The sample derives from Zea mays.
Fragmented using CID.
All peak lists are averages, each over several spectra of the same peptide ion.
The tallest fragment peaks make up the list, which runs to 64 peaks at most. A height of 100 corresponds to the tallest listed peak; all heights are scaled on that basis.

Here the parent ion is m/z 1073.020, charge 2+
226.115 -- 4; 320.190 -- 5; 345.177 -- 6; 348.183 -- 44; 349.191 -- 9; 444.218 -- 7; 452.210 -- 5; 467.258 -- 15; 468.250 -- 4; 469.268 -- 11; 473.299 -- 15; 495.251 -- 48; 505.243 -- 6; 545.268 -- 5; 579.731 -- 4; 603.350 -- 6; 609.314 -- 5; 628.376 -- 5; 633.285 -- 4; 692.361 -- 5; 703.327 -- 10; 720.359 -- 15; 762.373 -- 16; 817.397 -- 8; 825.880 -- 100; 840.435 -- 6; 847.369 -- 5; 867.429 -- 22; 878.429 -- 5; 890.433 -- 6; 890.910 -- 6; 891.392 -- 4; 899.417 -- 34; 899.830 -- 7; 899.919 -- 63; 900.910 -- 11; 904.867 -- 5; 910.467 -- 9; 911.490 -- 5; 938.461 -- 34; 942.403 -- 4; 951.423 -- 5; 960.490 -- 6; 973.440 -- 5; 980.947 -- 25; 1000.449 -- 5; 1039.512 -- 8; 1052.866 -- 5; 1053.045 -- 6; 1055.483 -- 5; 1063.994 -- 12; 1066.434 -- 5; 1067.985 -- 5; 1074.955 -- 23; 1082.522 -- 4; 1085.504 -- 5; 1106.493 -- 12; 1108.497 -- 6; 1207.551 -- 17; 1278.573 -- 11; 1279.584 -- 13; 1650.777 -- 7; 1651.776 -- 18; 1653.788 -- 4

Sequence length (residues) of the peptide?
The peptide has 18 residues.

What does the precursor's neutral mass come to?
Take the m/z, subtract 1.00728, multiply what remains by 2, and you get 2144.025 Da.

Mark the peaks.
* 473.299 = y4+
* 762.373 = y6+ +C(cam)E
* 890.433 = y7+ +Q
* 1106.493 = y9+ +SE
* 1207.551 = y10+ +T
* 1278.573 = y11+ +A
* 1650.777 = y14+ +PQF
* 825.880 = y14++
* 899.417 = y15++ +F
* 980.947 = y16++ +Y
* 348.183 = b3+ +ALY
* 495.251 = b4+ +F
* 720.359 = b6+ +PQ
* 867.429 = b7+ +F
* 938.461 = b8+ +A
* 1039.512 = b9+ +T
* 890.910 = y15-NH3++
* 703.327 = b6-NH3+
* 320.190 = a3+
* 467.258 = a4+
* 692.361 = a6+
* 910.467 = a8+
* 1063.994 = prec-H2O++
* 226.115 = int PQ
* 444.218 = int PQFA
* 545.268 = int PQFAT
* 349.191 = b3+ isotope
* 899.919 = y15++ isotope
* 1279.584 = y11+ isotope

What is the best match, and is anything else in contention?
ALYFPQFATSEQC(cam)ENIVK (high)

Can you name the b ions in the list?
b3, b4, b6, b7, b8 and b9.

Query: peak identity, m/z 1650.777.
The signal at m/z 1650.777 is annotated y14+: the last 14 residues (PQFATSEQCENIVK), charge 1+.

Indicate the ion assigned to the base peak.
The peak at m/z 825.880 is assigned to y14++, which represents the last 14 residues (PQFATSEQCENIVK), charge 2+.